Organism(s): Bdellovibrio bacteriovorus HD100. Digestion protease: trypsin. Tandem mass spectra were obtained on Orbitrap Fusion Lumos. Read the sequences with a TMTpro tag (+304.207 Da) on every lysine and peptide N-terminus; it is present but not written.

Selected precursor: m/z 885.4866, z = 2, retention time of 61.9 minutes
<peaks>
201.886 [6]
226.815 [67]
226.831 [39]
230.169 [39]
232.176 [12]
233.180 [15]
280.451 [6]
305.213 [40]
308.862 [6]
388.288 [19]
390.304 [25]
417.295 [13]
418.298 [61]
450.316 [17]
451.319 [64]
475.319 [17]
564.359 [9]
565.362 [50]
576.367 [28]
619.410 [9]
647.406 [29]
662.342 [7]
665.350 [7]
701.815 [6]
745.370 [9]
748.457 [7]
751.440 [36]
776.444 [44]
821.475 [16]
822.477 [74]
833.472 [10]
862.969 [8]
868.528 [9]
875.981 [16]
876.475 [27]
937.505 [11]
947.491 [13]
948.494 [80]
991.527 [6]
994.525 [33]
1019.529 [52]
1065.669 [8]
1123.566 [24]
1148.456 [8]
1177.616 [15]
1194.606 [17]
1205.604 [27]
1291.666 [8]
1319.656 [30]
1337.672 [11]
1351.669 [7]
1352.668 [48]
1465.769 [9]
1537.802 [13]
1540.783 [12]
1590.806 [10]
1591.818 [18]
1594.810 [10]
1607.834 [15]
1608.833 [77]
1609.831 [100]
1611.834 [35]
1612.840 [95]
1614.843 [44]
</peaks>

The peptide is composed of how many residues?
Length: 11 residues.

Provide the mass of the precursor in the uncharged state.
Neutral mass = 2 × (m/z − 1.00728) = 1768.959 Da.

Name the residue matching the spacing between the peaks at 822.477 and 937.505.
The gap equals 115.028 and corresponds to aspartate (D), which has a residue mass of 115.027.

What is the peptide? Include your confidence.
LGTAEGDAWNK - 0.99

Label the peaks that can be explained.
mz,ion
305.213,tag ion
390.304,a1+
418.298,b1+
451.319,y1+
475.319,b2+
565.362,y2+
576.367,b3+
619.410,a4+
647.406,b4+
751.440,y3+
776.444,b5+
822.477,y4+
833.472,b6+
876.475,p-H2O++
937.505,y5+
948.494,b7+
994.525,y6+
1019.529,b8+
1123.566,y7+
1177.616,a9+
1194.606,y8+
1205.604,b9+
1319.656,b10+
1352.668,y10+

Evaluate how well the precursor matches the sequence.
The calculated m/z is 885.4875, so the error is -1.0 ppm.

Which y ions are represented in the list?
y1, y2, y3, y4, y5, y6, y7, y8 and y10.

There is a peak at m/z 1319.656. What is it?
m/z 1319.656 is b10+: the first 10 residues (LGTAEGDAWN), charge 1+.

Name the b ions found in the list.
b1, b2, b3, b4, b5, b6, b7, b8, b9 and b10.